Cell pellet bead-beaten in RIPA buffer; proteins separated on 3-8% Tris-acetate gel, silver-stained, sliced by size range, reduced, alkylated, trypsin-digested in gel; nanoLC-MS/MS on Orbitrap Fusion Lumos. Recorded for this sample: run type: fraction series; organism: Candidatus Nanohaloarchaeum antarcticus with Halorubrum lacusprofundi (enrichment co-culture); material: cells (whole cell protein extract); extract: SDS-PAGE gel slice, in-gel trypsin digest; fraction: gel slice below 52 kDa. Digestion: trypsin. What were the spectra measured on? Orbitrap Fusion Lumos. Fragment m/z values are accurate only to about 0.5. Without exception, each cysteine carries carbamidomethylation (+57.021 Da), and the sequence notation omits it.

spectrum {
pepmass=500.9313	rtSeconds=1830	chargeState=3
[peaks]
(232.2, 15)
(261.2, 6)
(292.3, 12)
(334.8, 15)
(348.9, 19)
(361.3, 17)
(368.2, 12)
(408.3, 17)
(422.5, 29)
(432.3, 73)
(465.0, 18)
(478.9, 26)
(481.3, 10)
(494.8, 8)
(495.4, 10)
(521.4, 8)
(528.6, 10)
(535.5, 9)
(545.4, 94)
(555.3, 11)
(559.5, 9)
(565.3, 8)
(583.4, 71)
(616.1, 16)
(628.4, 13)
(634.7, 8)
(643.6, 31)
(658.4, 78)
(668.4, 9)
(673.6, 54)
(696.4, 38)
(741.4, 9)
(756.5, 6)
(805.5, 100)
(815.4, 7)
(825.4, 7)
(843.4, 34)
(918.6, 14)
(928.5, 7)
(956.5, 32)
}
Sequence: SKDDHLFLLAEGR
ID confidence: 99%
Modified residues: none
Molecular formula: C66H105N19O21
Error: -0.8 ppm
Share of listed intensity explained: 75%
Backbone bonds with an ion: 9 of 12
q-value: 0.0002
Neutral mass: 1499.772 Da
Stretches of unproven order: S1-K2, G12-R13
Fragment assignments: 232.2: y2, 292.3: b5++, 348.9: b6++, 361.3: y3, 422.5: b7++, 432.3: y4, 478.9: b8++, 528.6: y9++, 535.5: b9++, 545.4: y5, 565.3: b5-H2O, 583.4: b5, 643.6: y11++, 658.4: y6, 696.4: b6, 805.5: y7, 815.4: a7, 825.4: b7-H2O, 843.4: b7, 918.6: y8, 928.5: a8, 956.5: b8